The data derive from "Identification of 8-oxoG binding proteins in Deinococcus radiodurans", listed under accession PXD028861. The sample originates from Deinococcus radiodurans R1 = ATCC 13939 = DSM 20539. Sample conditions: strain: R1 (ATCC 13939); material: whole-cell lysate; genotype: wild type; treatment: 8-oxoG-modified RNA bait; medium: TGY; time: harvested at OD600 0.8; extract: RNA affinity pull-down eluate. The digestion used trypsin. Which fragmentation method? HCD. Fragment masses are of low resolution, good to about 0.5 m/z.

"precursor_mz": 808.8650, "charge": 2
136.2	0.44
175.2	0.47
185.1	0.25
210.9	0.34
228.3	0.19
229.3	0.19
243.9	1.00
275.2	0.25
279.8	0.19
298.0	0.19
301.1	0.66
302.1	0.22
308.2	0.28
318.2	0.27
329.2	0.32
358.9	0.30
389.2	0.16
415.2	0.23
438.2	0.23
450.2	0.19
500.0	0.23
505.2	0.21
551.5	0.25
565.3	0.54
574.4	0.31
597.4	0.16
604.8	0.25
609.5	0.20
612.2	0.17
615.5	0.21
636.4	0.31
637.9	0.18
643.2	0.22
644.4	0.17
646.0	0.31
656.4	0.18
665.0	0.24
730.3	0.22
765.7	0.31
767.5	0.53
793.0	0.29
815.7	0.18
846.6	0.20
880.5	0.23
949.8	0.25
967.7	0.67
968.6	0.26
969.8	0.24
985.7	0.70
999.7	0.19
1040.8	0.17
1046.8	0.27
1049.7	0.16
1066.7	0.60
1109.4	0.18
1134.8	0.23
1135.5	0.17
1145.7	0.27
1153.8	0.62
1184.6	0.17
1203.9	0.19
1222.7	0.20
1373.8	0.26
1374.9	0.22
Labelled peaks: 136.2 [Imm-Y], 175.2 [y(1)], 243.9 [b(2)], 301.1 [b(3)], 450.2 [y(4)], 551.5 [b(5)], 565.3 [y(5)], 636.4 [y(6)], 767.5 [y(7)], 880.5 [y(8)], 967.7 [y(9)], 968.6 [y(9) isotope], 1049.7 [y(10)-NH3], 1066.7 [y(10)], 1153.8 [y(11)], 1373.8 [y(13)], 1374.9 [y(13) isotope]
Top candidate: DQGYSVSLMADSTSR
Conf.: 0.99
Competing matches: none
Modified residues: none | Chemical formula: C65H105N19O27S | Calculated mass: 1615.7148 Da | Mass error: +0.4 ppm | Bond coverage: 11 of 14 | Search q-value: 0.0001 | Protein: V-type ATP synthase alpha chain (atpA, Q9RWG8) | Protein positions: 318-332 | Neutral mass: 1615.715 Da | Order not fixed by the main ion series: D1-Q2, S12-S14